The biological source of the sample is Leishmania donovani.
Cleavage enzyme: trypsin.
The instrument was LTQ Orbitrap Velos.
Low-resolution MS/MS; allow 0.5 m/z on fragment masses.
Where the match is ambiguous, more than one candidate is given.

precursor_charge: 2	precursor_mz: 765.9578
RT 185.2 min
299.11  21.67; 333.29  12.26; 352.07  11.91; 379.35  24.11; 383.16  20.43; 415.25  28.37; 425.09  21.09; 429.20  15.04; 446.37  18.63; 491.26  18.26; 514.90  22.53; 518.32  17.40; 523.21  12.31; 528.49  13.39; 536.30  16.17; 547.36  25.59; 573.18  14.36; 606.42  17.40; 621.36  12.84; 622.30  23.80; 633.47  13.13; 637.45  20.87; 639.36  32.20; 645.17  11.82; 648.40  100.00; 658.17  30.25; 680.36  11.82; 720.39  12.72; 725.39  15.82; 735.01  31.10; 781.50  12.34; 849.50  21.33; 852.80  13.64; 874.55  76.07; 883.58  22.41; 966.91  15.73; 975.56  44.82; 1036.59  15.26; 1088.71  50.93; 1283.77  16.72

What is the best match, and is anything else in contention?
LSELITLLTTLGEK
Assignment confidence: confident

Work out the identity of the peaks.
  333.29 y3
  446.37 y4
  547.36 y5
  648.40 y6
  874.55 y8
  975.56 y9
  1088.71 y10
  883.58 b8
  639.36 b6-H2O
  415.25 a4

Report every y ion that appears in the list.
y3, y4, y5, y6, y8, y9 and y10.

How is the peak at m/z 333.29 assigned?
Ion: y3. m/z: 333.29. Corresponds to the last 3 residues (GEK), charge 1+.

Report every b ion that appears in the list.
b8.

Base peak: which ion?
The ion y6 gives the peak at m/z 648.40; it corresponds to the last 6 residues (TTLGEK), charge 1+.